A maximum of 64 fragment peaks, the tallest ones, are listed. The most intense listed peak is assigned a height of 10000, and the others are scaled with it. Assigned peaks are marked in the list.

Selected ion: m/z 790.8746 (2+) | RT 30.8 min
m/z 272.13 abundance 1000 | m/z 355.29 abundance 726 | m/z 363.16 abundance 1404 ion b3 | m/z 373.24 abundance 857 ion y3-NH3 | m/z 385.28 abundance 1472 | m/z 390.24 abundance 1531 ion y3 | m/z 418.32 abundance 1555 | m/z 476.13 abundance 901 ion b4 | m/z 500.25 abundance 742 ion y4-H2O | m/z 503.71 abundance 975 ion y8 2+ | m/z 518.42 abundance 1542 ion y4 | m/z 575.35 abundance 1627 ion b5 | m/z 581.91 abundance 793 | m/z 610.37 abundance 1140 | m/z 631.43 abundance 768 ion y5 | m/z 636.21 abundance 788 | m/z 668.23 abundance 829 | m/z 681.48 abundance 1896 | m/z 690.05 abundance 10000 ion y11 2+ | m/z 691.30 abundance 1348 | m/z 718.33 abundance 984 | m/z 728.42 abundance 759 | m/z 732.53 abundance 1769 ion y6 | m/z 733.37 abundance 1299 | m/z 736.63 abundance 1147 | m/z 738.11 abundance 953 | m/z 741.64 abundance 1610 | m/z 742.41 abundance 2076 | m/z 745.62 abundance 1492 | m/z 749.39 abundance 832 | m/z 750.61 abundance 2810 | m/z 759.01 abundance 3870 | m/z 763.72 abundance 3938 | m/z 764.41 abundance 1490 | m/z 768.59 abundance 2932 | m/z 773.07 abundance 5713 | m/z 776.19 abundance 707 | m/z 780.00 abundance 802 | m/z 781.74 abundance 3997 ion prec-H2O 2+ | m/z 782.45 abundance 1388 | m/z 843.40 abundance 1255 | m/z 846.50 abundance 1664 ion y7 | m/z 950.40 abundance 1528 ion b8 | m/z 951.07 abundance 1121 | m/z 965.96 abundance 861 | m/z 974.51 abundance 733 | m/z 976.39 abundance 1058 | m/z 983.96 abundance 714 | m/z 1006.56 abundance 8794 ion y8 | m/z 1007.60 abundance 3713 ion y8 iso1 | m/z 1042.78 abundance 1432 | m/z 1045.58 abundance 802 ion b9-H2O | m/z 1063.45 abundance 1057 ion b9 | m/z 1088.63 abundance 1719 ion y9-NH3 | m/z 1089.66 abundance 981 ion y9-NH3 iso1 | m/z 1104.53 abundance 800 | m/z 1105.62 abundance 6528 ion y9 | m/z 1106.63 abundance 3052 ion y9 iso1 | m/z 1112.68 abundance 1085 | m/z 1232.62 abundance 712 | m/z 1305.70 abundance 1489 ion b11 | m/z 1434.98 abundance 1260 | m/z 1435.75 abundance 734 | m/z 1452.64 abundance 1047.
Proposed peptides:
1. SDC[Carbamidomethyl]IVC[Carbamidomethyl]NTLKNEK 99%
Theoretical neutral mass: 1579.7334 Da | Error: +0.8 ppm | Intensity explained: 49% | Bonds covered: 10 of 12 | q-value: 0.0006 | Measured neutral mass: 1579.735 Da | Peptide ends: one end was not made by the enzyme

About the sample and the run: The sample originates from Canis lupus familiaris. Recorded for this sample: treatment: GST-galectin 8 pull-down; extract: apical biotinylation and two-step affinity purification. Digestion enzyme: trypsin. MS/MS on LTQ Orbitrap Elite, fragmentation by CID. Low-resolution MS/MS; allow 0.5 m/z on fragment masses.